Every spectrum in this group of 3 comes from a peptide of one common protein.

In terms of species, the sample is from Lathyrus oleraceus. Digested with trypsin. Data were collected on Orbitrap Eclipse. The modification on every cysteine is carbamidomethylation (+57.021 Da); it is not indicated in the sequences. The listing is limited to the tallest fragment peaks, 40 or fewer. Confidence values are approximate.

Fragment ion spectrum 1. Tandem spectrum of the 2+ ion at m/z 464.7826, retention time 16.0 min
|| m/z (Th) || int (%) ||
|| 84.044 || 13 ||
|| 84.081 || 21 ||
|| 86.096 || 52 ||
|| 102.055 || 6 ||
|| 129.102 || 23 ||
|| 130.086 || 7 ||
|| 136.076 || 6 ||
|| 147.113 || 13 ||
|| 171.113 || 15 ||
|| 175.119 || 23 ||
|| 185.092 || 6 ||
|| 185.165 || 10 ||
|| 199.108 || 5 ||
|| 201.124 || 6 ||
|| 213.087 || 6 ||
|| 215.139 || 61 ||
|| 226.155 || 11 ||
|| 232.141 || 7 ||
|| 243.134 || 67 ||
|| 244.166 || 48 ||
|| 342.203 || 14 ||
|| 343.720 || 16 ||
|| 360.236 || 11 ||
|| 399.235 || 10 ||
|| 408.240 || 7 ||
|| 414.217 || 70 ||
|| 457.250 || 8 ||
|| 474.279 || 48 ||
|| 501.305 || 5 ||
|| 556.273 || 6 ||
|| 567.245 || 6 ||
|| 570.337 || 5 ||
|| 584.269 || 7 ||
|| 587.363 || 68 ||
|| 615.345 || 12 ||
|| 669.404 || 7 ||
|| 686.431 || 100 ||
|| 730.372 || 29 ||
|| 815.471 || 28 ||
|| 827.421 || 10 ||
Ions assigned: 175.119 (y1 +R) | 360.236 (y3 +GK) | 474.279 (y4 +N) | 587.363 (y5 +I) | 686.431 (y6 +V) | 343.720 (y6²⁺) | 815.471 (y7 +E) | 408.240 (y7²⁺) | 243.134 (b2 +LE) | 342.203 (b3 +V) | 457.250 (y4-NH3) | 570.337 (y5-NH3) | 669.404 (y6-NH3) | 399.235 (y7-H2O²⁺) | 215.139 (a2) | 84.044 (imm(E-H2O)) | 84.081 (imm(K-NH3)) | 86.096 (imm(L/I)) | 102.055 (imm(E))
Candidate sequences:
1. LEVINGKR	99%

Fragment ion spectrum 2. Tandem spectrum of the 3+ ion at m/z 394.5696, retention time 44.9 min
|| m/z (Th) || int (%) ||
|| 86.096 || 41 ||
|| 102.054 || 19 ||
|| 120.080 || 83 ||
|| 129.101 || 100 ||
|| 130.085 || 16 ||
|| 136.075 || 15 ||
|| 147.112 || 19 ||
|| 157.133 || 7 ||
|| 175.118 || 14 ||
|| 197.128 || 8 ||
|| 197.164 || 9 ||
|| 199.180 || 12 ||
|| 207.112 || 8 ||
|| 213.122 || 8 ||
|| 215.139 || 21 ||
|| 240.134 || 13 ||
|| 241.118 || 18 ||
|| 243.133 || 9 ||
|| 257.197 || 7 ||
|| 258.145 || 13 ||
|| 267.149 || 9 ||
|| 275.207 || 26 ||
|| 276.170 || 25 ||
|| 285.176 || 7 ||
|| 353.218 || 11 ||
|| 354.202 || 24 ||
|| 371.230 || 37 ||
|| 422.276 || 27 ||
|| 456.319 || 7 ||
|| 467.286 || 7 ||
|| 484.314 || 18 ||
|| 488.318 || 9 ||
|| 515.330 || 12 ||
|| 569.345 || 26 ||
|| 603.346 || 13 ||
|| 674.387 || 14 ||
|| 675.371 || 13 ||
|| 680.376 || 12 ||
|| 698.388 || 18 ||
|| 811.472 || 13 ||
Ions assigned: 147.112 (y1 +K) | 275.207 (y2 +K) | 422.276 (y3 +F) | 569.345 (y4 +F) | 285.176 (y4²⁺) | 698.388 (y5 +E) | 811.472 (y6 +I) | 258.145 (b2 +KE) | 371.230 (b3 +I) | 484.314 (b4 +I) | 129.101 (y1-H2O) | 130.085 (y1-NH3) | 257.197 (y2-H2O) | 680.376 (y5-H2O) | 240.134 (b2-H2O) | 241.118 (b2-NH3) | 353.218 (b3-H2O) | 354.202 (b3-NH3) | 467.286 (b4-NH3) | 456.319 (a4) | 215.139 (internal EI-CO) | 243.133 (internal EI) | 276.170 (internal FK) | 86.096 (imm(L/I)) | 102.054 (imm(E)) | 120.080 (imm(F))
Candidate sequences:
1. KEIIEFFKK	99%

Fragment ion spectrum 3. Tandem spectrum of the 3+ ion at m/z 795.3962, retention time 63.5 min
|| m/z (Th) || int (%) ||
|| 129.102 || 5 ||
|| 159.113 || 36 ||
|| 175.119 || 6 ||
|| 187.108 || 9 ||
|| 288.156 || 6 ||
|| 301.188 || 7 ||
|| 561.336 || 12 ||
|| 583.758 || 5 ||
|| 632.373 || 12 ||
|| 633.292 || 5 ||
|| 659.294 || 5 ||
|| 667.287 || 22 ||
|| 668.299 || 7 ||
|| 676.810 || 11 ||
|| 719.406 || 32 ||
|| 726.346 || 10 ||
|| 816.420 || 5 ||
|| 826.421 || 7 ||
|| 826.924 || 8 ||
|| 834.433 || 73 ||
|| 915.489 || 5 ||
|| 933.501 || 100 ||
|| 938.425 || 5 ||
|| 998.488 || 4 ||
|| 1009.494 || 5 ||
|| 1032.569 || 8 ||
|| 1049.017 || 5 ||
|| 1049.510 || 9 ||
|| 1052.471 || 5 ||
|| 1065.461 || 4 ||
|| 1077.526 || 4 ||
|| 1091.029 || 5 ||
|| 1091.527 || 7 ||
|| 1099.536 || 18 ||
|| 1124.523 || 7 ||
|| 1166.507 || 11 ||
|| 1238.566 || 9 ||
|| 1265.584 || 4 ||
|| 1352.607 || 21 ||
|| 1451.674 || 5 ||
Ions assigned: 175.119 (y1 +R) | 561.336 (y5) | 632.373 (y6 +A) | 719.406 (y7 +S) | 834.433 (y8 +D) | 933.501 (y9 +V) | 1032.569 (y10 +V) | 998.488 (y18²⁺) | 1049.017 (y19²⁺ +T) | 1099.536 (y20²⁺ +T) | 187.108 (b2 +SV) | 288.156 (b3 +T) | 1009.494 (b9) | 1124.523 (b10 +D) | 1238.566 (b11 +N) | 1352.607 (b12 +N) | 676.810 (b12²⁺) | 1451.674 (b13 +V) | 726.346 (b13²⁺) | 816.420 (y8-H2O) | 915.489 (y9-H2O) | 1091.029 (y20-NH3²⁺) | 668.299 (b12-NH3²⁺) | 159.113 (a2) | 1049.510 (y19²⁺ iso1) | 1091.527 (y20-NH3²⁺ iso1)
Candidate sequences:
1. SVTTTTRFDDNNVVDSASTVVR	99%

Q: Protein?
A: Nuclear transport factor 2 domain-containing protein (KIW84_035797, A0A9D4Y338, Pisum sativum).

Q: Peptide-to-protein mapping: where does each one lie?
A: SVTTTTRFDDNNVVDSASTVVR (60-81), KEIIEFFKK (118-126), LEVINGKR (174-181).

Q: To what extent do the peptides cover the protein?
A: 39 of the 221 residues, or 18%.